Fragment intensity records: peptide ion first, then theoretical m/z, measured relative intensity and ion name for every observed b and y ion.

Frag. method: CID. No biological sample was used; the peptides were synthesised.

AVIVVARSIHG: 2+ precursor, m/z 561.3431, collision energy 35
m/z 171.113 (I=5) "b2"
m/z 213.098 (I=24) "y2"
m/z 284.197 (I=24) "b3"
m/z 355.240 (I=10) "b7 2+"
m/z 370.214 (I=5) "y7 2+"
m/z 383.265 (I=19) "b4"
m/z 413.214 (I=5) "y4"
m/z 419.748 (I=29) "y8 2+"
m/z 455.298 (I=2) "b9 2+"
m/z 476.290 (I=81) "y9 2+"
m/z 482.334 (I=7) "b5"
m/z 523.827 (I=100) "b10 2+"
m/z 525.825 (I=10) "y10 2+"
m/z 553.371 (I=17) "b6"
m/z 569.315 (I=10) "y5"
m/z 640.353 (I=38) "y6"
m/z 709.472 (I=10) "b7"
m/z 739.421 (I=64) "y7"
m/z 796.504 (I=10) "b8"
m/z 838.489 (I=36) "y8"
m/z 909.588 (I=98) "b9"
m/z 951.573 (I=12) "y9"

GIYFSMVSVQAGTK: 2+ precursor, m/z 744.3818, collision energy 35
m/z 248.160 (I=1) "y2"
m/z 305.182 (I=7) "y3"
m/z 334.176 (I=10) "b3"
m/z 345.693 (I=2) "y7 2+"
m/z 376.219 (I=7) "y4"
m/z 395.227 (I=4) "y8 2+"
m/z 460.747 (I=16) "y9 2+"
m/z 481.245 (I=7) "b4"
m/z 504.278 (I=40) "y5"
m/z 568.277 (I=15) "b5"
m/z 577.797 (I=6) "y11 2+"
m/z 603.346 (I=61) "y6"
m/z 659.329 (I=40) "y12 2+"
m/z 690.378 (I=100) "y7"
m/z 699.317 (I=30) "b6"
m/z 715.871 (I=28) "y13 2+"
m/z 789.446 (I=41) "y8"
m/z 798.385 (I=48) "b7"
m/z 885.417 (I=40) "b8"
m/z 920.487 (I=28) "y9"
m/z 984.486 (I=28) "b9"
m/z 1007.519 (I=35) "y10"
m/z 1112.544 (I=12) "b10"
m/z 1154.587 (I=13) "y11"
m/z 1183.582 (I=12) "b11"
m/z 1240.603 (I=4) "b12"
m/z 1341.651 (I=17) "b13"

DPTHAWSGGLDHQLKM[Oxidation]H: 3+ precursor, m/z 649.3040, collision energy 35
m/z 303.112 (I=7) "y2"
m/z 314.135 (I=4) "b3"
m/z 336.679 (I=4) "y5 2+"
m/z 398.175 (I=4) "b7 2+"
m/z 405.208 (I=52) "y6 2+"
m/z 431.207 (I=7) "y3"
m/z 451.194 (I=11) "b4"
m/z 455.196 (I=4) "b9 2+"
m/z 462.721 (I=4) "y7 2+"
m/z 511.738 (I=4) "b10 2+"
m/z 519.263 (I=7) "y8 2+"
m/z 522.231 (I=15) "b5"
m/z 544.291 (I=15) "y4"
m/z 547.774 (I=7) "y9 2+"
m/z 569.252 (I=11) "b11 2+"
m/z 576.285 (I=22) "y10 2+"
m/z 619.801 (I=33) "y11 2+"
m/z 637.781 (I=41) "b12 2+"
m/z 672.350 (I=11) "y5"
m/z 701.810 (I=15) "b13 2+"
m/z 708.310 (I=15) "b6"
m/z 712.841 (I=41) "y12 2+"
m/z 748.359 (I=100) "y13 2+"
m/z 758.352 (I=15) "b14 2+"
m/z 795.342 (I=7) "b7"
m/z 809.409 (I=11) "y6"
m/z 816.889 (I=67) "y14 2+"
m/z 822.400 (I=22) "b15 2+"
m/z 852.363 (I=15) "b8"
m/z 867.412 (I=19) "y15 2+"
m/z 895.918 (I=15) "b16 2+"
m/z 909.385 (I=4) "b9"
m/z 924.436 (I=4) "y7"
m/z 1022.469 (I=7) "b10"
m/z 1137.496 (I=15) "b11"

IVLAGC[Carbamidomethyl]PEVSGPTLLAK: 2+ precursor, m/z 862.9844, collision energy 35
m/z 326.244 (I=4) "b3"
m/z 331.234 (I=5) "y3"
m/z 397.281 (I=4) "b4"
m/z 454.302 (I=3) "b5"
m/z 556.322 (I=3) "y11 2+"
m/z 614.333 (I=23) "b6"
m/z 636.337 (I=3) "y12 2+"
m/z 642.419 (I=4) "y6"
m/z 664.848 (I=2) "y13 2+"
m/z 699.440 (I=18) "y7"
m/z 700.366 (I=18) "y14 2+"
m/z 756.908 (I=45) "y15 2+"
m/z 786.472 (I=26) "y8"
m/z 806.442 (I=2) "y16 2+"
m/z 840.428 (I=3) "b8"
m/z 885.540 (I=6) "y9"
m/z 939.497 (I=11) "b9"
m/z 1014.583 (I=2) "y10"
m/z 1026.529 (I=6) "b10"
m/z 1083.550 (I=2) "b11"
m/z 1111.636 (I=100) "y11"
m/z 1271.666 (I=13) "y12"
m/z 1328.688 (I=23) "y13"
m/z 1394.735 (I=4) "b14"
m/z 1399.725 (I=8) "y14"
m/z 1507.819 (I=3) "b15"
m/z 1512.809 (I=2) "y15"
m/z 1578.856 (I=2) "b16"

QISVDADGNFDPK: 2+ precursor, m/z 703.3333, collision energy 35
m/z 242.150 (I=12) "b2"
m/z 244.166 (I=81) "y2"
m/z 359.193 (I=25) "y3"
m/z 428.250 (I=12) "b4"
m/z 506.261 (I=6) "y4"
m/z 539.246 (I=12) "y10 2+"
m/z 582.762 (I=25) "y11 2+"
m/z 614.314 (I=12) "b6"
m/z 620.304 (I=19) "y5"
m/z 639.304 (I=19) "y12 2+"
m/z 677.325 (I=50) "y6"
m/z 729.341 (I=12) "b7"
m/z 792.352 (I=38) "y7"
m/z 863.389 (I=69) "y8"
m/z 978.416 (I=100) "y9"
m/z 1047.474 (I=12) "b10"
m/z 1077.485 (I=12) "y10"
m/z 1162.501 (I=69) "b11"
m/z 1164.517 (I=88) "y11"
m/z 1259.554 (I=19) "b12"

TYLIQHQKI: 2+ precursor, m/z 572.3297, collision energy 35
m/z 260.197 (I=17) "y2"
m/z 265.118 (I=100) "b2"
m/z 327.190 (I=3) "y5 2+"
m/z 378.202 (I=80) "b3"
m/z 378.706 (I=14) "b6 2+"
m/z 383.732 (I=8) "y6 2+"
m/z 388.255 (I=24) "y3"
m/z 440.274 (I=89) "y7 2+"
m/z 442.735 (I=1) "b7 2+"
m/z 491.286 (I=21) "b4"
m/z 506.782 (I=53) "b8 2+"
m/z 521.806 (I=37) "y8 2+"
m/z 525.314 (I=45) "y4"
m/z 619.345 (I=11) "b5"
m/z 653.373 (I=51) "y5"
m/z 756.404 (I=37) "b6"
m/z 766.457 (I=83) "y6"
m/z 879.541 (I=83) "y7"
m/z 884.462 (I=39) "b7"
m/z 1012.557 (I=5) "b8"

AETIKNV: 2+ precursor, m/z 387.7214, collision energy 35
m/z 201.087 (I=45) "b2"
m/z 287.682 (I=3) "y5 2+"
m/z 302.135 (I=10) "b3"
m/z 360.224 (I=17) "y3"
m/z 415.219 (I=3) "b4"
m/z 473.308 (I=14) "y4"
m/z 574.356 (I=100) "y5"
m/z 657.357 (I=10) "b6"

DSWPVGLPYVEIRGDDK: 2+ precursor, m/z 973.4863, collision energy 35
m/z 486.198 (I=2) "b4"
m/z 585.267 (I=2) "b5"
m/z 590.289 (I=4) "y5"
m/z 596.304 (I=4) "y10 2+"
m/z 642.288 (I=2) "b6"
m/z 652.846 (I=2) "y11 2+"
m/z 681.357 (I=6) "y12 2+"
m/z 703.373 (I=9) "y6"
m/z 730.891 (I=2) "y13 2+"
m/z 755.372 (I=7) "b7"
m/z 756.896 (I=1) "b13 2+"
m/z 779.417 (I=69) "y14 2+"
m/z 785.407 (I=4) "b14 2+"
m/z 832.416 (I=10) "y7"
m/z 842.920 (I=1) "b15 2+"
m/z 852.425 (I=3) "b8"
m/z 872.457 (I=15) "y15 2+"
m/z 900.434 (I=4) "b16 2+"
m/z 915.973 (I=50) "y16 2+"
m/z 931.484 (I=12) "y8"
m/z 1015.488 (I=2) "b9"
m/z 1094.548 (I=3) "y9"
m/z 1114.557 (I=2) "b10"
m/z 1191.600 (I=100) "y10"
m/z 1243.599 (I=2) "b11"
m/z 1304.684 (I=9) "y11"
m/z 1356.683 (I=1) "b12"
m/z 1361.706 (I=25) "y12"
m/z 1460.774 (I=4) "y13"
m/z 1512.785 (I=2) "b13"
m/z 1557.827 (I=13) "y14"
m/z 1569.806 (I=2) "b14"
m/z 1684.833 (I=11) "b15"
m/z 1799.860 (I=5) "b16"